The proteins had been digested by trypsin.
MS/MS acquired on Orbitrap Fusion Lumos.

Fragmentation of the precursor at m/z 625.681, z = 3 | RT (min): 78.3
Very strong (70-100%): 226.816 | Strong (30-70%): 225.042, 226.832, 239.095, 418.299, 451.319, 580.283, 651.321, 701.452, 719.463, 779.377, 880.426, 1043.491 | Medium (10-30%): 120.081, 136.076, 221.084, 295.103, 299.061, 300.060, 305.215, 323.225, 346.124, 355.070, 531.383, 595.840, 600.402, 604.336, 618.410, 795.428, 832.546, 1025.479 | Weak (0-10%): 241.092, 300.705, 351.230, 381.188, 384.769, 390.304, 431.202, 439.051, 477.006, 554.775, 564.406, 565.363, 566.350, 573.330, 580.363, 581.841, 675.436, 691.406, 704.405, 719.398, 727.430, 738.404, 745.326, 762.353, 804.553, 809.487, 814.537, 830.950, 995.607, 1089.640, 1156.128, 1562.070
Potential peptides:
1. (tmtpro)-LISTIYTQANQYR: firm
Formula: C78[13C]7H136N20[15N]2O25
Calculated mass: 1874.0223 Da
Share of listed intensity explained: 46%
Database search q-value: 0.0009
Neutral mass: 1874.021 Da
Residues whose order the peaks leave open: N10-R13
Assignments:
| m/z | ion |
|---|---|
| 136.076 | imm(Y) |
| 305.215 | tag ion |
| 390.304 | a1 |
| 418.299 | b1 |
| 531.383 | b2 |
| 580.283 | y4 |
| 600.402 | b3-H2O |
| 618.410 | b3 |
| 651.321 | y5 |
| 701.452 | b4-H2O |
| 719.463 | b4 |
| 762.353 | y6-NH3 |
| 779.377 | y6 |
| 804.553 | a5 |
| 814.537 | b5-H2O |
| 832.546 | b5 |
| 880.426 | y7 |
| 995.607 | b6 |
| 1025.479 | y8-H2O |
| 1043.491 | y8 |